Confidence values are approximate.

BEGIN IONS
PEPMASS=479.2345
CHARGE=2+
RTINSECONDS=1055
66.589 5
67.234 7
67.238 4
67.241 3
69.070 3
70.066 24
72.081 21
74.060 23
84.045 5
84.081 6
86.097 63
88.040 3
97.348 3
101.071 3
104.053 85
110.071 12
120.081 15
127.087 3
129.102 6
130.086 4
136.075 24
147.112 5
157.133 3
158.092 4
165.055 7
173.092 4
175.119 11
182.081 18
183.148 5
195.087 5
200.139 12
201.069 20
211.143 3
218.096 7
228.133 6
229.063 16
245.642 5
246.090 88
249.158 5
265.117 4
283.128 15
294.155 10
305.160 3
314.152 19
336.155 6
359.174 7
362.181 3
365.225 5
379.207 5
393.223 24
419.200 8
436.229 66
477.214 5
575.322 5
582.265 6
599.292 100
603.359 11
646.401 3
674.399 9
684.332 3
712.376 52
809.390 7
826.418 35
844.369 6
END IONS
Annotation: 175.119 y1; 379.207 y3; 436.229 y4; 599.292 y5; 712.376 y6; 826.418 y7; 246.090 b2; 359.174 b3; 158.092 y1-NH3; 305.160 y2-NH3; 362.181 y3-NH3; 419.200 y4-NH3; 582.265 y5-NH3; 809.390 y7-NH3; 229.063 b2-NH3; 218.096 a2; 200.139 int NI-CO; 228.133 int NI; 86.097 immonium L/I; 104.053 immonium M; 120.081 immonium F; 136.075 immonium Y
Possible peptides:
  MNIYGGFR	very high
Chemical formula: C43H64N12O11S | Calculated mass: 956.4538 Da | Intensity explained: 65% | Bond coverage: 6 of 7 | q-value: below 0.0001 | Neutral mass: 956.454 Da | Order not fixed by the main ion series: G6-F7

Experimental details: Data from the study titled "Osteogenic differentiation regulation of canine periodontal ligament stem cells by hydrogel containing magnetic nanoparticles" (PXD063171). Taxon: Canis lupus lupus. Experimental condition: material: periodontal ligament stem cells. The digestion used trypsin. Instrument: Q Exactive.